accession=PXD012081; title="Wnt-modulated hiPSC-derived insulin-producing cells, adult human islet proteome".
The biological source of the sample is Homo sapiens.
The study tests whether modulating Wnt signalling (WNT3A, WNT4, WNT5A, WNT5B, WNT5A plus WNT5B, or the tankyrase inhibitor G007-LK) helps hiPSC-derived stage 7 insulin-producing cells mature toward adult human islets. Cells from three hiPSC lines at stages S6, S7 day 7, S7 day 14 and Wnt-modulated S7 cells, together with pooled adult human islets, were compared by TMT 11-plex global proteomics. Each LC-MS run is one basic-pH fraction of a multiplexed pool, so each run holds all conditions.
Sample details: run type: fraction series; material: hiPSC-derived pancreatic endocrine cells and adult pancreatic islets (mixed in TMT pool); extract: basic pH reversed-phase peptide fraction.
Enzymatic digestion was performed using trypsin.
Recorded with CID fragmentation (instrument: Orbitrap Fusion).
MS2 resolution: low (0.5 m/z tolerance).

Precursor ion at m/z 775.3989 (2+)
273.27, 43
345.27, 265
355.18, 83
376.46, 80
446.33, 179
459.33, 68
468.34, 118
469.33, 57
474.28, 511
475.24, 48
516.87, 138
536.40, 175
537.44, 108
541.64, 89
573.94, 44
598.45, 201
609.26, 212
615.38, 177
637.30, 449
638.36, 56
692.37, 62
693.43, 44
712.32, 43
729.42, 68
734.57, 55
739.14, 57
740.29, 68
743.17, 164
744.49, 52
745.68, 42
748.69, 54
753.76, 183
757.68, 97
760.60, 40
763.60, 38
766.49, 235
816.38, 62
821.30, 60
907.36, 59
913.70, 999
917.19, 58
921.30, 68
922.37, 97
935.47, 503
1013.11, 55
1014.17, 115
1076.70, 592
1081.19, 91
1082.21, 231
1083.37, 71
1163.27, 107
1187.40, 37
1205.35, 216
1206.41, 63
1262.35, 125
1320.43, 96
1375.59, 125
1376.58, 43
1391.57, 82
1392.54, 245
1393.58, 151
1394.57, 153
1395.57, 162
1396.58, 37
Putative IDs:
#1 (+229.16)-DEYPSNPMVLR [confident, 99%]
Modifications: a TMT 6/10/11-plex tag on the N-terminus
Elemental formula: C65[13C]4H109N16[15N]O21S
Calculated monoisotopic mass: 1548.7809 Da
Mass error: +1.5 ppm
Share of listed intensity explained: 54%
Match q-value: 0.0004
Organism: Homo sapiens
Observed mass: 1548.783 Da
Fragment assignments:
273.27, 43 "?"
345.27, 265 "b1"
355.18, 83 "?"
376.46, 80 "?"
446.33, 179 "a2"
459.33, 68 "?"
468.34, 118 "?"
469.33, 57 "?"
474.28, 511 "b2"
475.24, 48 "b2 13C"
516.87, 138 "?"
536.40, 175 "?"
537.44, 108 "?"
541.64, 89 "?"
573.94, 44 "?"
598.45, 201 "y5-NH3"
609.26, 212 "a3"
615.38, 177 "y5"
637.30, 449 "b3"
638.36, 56 "b3 13C"
692.37, 62 "?"
693.43, 44 "?"
712.32, 43 "y6-NH3"
729.42, 68 "y6"
734.57, 55 "b4"
739.14, 57 "?"
740.29, 68 "?"
743.17, 164 "?"
744.49, 52 "?"
745.68, 42 "?"
748.69, 54 "?"
753.76, 183 "?"
757.68, 97 "?"
760.60, 40 "?"
763.60, 38 "?"
766.49, 235 "precursor-H2O 2+"
816.38, 62 "y7"
821.30, 60 "b5"
907.36, 59 "?"
913.70, 999 "y8"
917.19, 58 "?"
921.30, 68 "?"
922.37, 97 "?"
935.47, 503 "b6"
1013.11, 55 "?"
1014.17, 115 "?"
1076.70, 592 "y9"
1081.19, 91 "?"
1082.21, 231 "?"
1083.37, 71 "?"
1163.27, 107 "?"
1187.40, 37 "?"
1205.35, 216 "?"
1206.41, 63 "?"
1262.35, 125 "?"
1320.43, 96 "?"
1375.59, 125 "b10"
1376.58, 43 "b10 13C"
1391.57, 82 "?"
1392.54, 245 "?"
1393.58, 151 "?"
1394.57, 153 "?"
1395.57, 162 "?"
1396.58, 37 "?"